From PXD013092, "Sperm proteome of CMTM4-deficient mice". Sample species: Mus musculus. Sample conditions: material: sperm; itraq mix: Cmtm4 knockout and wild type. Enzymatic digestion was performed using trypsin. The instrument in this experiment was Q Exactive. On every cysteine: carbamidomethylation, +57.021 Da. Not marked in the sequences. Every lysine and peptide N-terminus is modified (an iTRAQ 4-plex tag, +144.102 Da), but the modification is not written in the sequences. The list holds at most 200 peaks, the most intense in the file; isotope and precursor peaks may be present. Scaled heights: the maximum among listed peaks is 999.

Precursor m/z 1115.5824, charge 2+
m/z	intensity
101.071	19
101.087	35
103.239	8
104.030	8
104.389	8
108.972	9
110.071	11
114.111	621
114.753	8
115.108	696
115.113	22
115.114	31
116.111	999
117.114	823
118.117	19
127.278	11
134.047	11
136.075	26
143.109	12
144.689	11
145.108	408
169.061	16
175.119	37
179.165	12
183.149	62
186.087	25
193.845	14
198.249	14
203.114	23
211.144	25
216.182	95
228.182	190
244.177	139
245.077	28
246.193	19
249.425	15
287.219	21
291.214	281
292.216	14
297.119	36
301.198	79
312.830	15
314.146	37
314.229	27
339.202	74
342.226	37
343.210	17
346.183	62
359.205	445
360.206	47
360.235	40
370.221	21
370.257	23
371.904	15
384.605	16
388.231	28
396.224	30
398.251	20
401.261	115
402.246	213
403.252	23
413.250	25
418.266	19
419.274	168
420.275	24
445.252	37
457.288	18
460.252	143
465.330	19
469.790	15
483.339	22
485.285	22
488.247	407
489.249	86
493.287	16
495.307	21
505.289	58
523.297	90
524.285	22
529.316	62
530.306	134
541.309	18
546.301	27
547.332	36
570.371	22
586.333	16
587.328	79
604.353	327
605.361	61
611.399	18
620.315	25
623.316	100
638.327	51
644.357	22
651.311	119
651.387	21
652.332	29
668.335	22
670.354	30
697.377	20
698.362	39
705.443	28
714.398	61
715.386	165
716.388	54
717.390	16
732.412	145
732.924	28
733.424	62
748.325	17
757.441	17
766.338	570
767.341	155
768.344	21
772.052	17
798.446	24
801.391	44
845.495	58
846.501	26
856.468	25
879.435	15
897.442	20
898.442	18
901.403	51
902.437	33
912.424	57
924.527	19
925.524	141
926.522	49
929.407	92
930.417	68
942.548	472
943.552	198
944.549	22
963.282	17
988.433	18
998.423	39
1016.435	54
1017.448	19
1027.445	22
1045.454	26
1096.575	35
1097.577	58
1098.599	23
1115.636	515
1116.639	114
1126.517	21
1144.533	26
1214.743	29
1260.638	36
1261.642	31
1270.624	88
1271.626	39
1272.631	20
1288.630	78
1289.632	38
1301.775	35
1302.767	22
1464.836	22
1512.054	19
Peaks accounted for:
- 291.214: y1 +K
- 419.274: y2 +Q
- 547.332: y3 +Q
- 604.353: y4 +G
- 732.412: y5 +Q
- 845.495: y6 +I
- 942.548: y7 +P
- 1214.743: y8 +K
- 1301.775: y9 +S
- 651.387: y9 2+
- 1464.836: y10 +Y
- 732.924: y10 2+
- 244.177: b1 +V
- 359.205: b2 +D
- 488.247: b3 +E
- 651.311: b4 +Y
- 766.338: b5 +D
- 929.407: b6 +Y
- 1016.435: b7 +S
- 1288.630: b8 +K
- 401.261: y2-H2O
- 402.246: y2-NH3
- 530.306: y3-NH3
- 587.328: y4-NH3
- 715.386: y5-NH3
- 925.524: y7-NH3
- 748.325: b5-H2O
- 998.423: b7-H2O
- 1270.624: b8-H2O
- 897.442: b13-H2O 2+
- 216.182: a1
- 460.252: a3
- 623.316: a4
- 901.403: a6
- 988.433: a7
- 1260.638: a8
- 183.149: int(PI-CO)
- 186.087: int(QG)
- 211.144: int(PI)
- 245.077: int(DE)
- 314.146: int(QGQ)
- 339.202: int(PIQ)
- 342.226: int(SK-H2O)
- 360.235: int(SK)
- 370.257: int(KP)
- 396.224: int(PIQG)
- 457.288: int(SKP)
- 483.339: int(KPI)
- 505.289: int(YSK-H2O)
- 523.297: int(YSK)
- 524.285: int(PIQGQ)
- 570.371: int(SKPI)
- 611.399: int(KPIQ)
- 638.327: int(DYSK)
- 101.071: immonium Q
- 136.075: immonium Y
- 145.108: whole tag
- 114.111: tag reporter
- 115.108: tag reporter
- 115.113: tag reporter
- 115.114: tag reporter
- 116.111: tag reporter
- 117.114: tag reporter
- 118.117: tag reporter M+1
- 292.216: y1 M+1
- 360.206: b2 M+1
- 403.252: y2-NH3 M+1
- 420.275: y2 M+1
- 489.249: b3 M+1
- 605.361: y4 M+1
- 716.388: y5-NH3 M+1
- 717.390: y5-NH3 M+2
- 767.341: b5 M+1
- 768.344: b5 M+2
- 846.501: y6 M+1
- 926.522: y7-NH3 M+1
- 930.417: b6 M+1
- 943.552: y7 M+1
- 944.549: y7 M+2
- 1261.642: a8 M+1
- 1271.626: b8-H2O M+1
- 1272.631: b8-H2O M+2
- 1289.632: b8 M+1
- 1302.767: y9 M+1
Assignment: VDEYDYSKPIQGQQK - very strong, 99%
Formula: C91[13C]9H156N23[15N]3O31
Calculated mass: 2229.1643 Da
Share of listed intensity explained: 80%
Backbone bonds with an ion: 14 of 14
Source protein: Succinate dehydrogenase [ubiquinone] flavoprotein subunit, mitochondrial (Sdha, Q8K2B3)
Position in protein: 601-615
Protein's organism: Mus musculus
Precursor neutral mass: 2229.150 Da